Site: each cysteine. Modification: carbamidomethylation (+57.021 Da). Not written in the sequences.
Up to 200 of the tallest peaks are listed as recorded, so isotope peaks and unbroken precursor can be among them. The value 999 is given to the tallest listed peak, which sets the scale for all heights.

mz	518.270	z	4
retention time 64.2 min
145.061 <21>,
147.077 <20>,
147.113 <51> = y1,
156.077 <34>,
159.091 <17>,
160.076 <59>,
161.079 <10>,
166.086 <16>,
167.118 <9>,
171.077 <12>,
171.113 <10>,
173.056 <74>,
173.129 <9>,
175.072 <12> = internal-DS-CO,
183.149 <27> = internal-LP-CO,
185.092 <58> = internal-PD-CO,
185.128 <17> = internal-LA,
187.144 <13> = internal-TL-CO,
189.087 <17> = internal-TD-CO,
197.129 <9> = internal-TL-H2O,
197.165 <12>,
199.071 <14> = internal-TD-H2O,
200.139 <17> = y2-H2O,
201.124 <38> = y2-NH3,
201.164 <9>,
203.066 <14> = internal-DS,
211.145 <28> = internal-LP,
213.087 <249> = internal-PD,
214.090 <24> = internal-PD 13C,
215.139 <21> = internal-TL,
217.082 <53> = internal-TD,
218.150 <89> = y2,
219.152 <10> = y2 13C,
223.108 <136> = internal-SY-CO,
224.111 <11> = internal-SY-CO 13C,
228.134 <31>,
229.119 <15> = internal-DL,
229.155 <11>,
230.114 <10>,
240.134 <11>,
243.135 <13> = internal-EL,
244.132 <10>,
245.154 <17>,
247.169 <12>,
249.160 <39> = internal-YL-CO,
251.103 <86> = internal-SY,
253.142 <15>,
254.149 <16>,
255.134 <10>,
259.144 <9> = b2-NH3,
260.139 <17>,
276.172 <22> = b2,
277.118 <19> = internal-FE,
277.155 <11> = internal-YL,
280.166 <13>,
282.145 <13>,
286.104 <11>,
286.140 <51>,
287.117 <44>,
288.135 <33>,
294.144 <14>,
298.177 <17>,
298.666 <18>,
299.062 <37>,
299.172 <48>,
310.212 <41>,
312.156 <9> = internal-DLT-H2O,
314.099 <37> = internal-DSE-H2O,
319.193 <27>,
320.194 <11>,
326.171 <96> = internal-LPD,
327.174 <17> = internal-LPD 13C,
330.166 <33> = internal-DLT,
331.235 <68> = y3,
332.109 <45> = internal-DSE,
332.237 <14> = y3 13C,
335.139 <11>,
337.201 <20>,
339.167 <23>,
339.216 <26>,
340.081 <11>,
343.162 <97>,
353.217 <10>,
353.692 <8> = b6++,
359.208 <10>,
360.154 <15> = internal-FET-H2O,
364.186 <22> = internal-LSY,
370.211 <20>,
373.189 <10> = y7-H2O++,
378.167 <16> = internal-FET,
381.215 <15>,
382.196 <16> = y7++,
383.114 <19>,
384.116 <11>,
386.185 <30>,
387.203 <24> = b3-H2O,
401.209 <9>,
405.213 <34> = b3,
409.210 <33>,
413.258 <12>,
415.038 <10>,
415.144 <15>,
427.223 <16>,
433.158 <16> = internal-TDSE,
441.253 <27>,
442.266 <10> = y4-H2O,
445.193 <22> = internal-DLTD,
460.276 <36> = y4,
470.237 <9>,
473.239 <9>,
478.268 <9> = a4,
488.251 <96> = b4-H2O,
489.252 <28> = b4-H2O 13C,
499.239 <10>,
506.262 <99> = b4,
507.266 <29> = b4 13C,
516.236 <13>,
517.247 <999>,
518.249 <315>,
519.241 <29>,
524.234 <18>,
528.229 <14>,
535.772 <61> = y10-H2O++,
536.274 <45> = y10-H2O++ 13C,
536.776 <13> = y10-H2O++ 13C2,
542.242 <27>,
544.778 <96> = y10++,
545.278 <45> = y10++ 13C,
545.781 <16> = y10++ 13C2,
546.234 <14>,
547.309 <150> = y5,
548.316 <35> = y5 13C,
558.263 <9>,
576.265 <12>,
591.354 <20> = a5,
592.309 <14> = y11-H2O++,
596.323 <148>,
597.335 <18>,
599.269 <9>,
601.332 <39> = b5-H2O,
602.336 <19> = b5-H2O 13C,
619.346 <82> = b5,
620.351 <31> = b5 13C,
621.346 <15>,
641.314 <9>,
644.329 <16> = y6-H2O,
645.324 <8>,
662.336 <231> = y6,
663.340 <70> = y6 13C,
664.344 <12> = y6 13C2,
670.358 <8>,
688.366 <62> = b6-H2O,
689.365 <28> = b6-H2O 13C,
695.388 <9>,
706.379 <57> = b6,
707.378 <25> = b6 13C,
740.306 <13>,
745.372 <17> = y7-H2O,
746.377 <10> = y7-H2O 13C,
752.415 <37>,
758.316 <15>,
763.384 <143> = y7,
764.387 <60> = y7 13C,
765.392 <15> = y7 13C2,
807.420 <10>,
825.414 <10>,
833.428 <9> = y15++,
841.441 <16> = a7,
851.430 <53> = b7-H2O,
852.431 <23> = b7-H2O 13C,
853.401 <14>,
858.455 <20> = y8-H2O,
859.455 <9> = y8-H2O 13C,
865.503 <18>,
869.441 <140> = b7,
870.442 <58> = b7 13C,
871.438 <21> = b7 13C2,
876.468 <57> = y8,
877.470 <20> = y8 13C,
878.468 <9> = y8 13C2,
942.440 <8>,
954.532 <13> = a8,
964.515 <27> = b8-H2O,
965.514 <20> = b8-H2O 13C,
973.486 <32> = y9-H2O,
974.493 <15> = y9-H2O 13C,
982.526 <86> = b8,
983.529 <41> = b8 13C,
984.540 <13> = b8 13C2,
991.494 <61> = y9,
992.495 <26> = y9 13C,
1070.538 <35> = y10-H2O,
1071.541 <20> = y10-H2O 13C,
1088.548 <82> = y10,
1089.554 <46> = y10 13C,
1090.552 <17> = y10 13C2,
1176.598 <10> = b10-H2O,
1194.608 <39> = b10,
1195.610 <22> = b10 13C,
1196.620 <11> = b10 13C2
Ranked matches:
#1 KFETLSYLPDLTDSELAK: 99%
Modified residues: none
Measured neutral mass: 2069.051 Da

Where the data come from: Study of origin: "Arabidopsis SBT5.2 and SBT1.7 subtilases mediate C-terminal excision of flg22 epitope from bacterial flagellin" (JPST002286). The study sought Arabidopsis apoplastic proteases that cleave bacterial flagellin at the C-terminus of the flg22 epitope. Proteins secreted into submerged culture medium were separated by native two-dimensional electrophoresis, active gel pieces were found with a fluorescence-quenching substrate and identified by in-gel digestion proteomics. Flagellin digests made with medium from wild-type and subtilase mutant plants were compared, and the leaf apoplast proteome was compared with the submerged culture medium proteome. Conditions of this sample: organism: Arabidopsis thaliana; strain: Columbia; material: leaf apoplastic fluid; genotype: wild type; extract: Lys-C/trypsin digest. Proteins were proteolysed with trypsin. Data were collected with HCD fragmentation on Q Exactive.